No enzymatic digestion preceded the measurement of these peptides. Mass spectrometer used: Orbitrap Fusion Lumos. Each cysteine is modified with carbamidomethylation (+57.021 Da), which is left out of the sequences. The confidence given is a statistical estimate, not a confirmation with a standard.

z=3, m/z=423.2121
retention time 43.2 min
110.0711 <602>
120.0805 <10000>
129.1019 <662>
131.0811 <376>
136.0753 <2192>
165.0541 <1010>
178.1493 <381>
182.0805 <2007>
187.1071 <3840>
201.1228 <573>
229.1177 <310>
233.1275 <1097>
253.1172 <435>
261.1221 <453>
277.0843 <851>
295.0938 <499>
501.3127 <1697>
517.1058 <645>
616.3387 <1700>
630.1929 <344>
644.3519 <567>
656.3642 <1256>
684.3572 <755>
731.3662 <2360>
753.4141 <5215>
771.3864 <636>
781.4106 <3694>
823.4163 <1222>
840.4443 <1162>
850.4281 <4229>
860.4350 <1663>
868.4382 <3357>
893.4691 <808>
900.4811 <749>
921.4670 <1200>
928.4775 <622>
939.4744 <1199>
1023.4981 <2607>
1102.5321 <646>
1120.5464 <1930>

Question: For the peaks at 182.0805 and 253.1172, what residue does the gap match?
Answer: A difference of 71.0367 is observed; it matches alanine (A), residue mass 71.0371.

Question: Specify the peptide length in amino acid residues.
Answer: Residue count: 10.

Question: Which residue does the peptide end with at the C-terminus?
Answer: Y, that is, tyrosine.

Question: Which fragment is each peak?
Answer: 110.0711 [imm H], 120.0805 [imm F], 136.0753 [imm Y], 182.0805 [y1], 253.1172 [y2], 644.3519 [internal PYLRN], 781.4106 [internal PYLRNH], 860.4350 [y7], 900.4811 [a7], 928.4775 [b7], 1023.4981 [y8], 1102.5321 [y9-H2O], 1120.5464 [y9]

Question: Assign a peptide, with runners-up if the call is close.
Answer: FPYLRNHSAY, probability 0.99

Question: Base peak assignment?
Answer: m/z 120.0805 corresponds to imm F, i.e. the immonium ion of phenylalanine.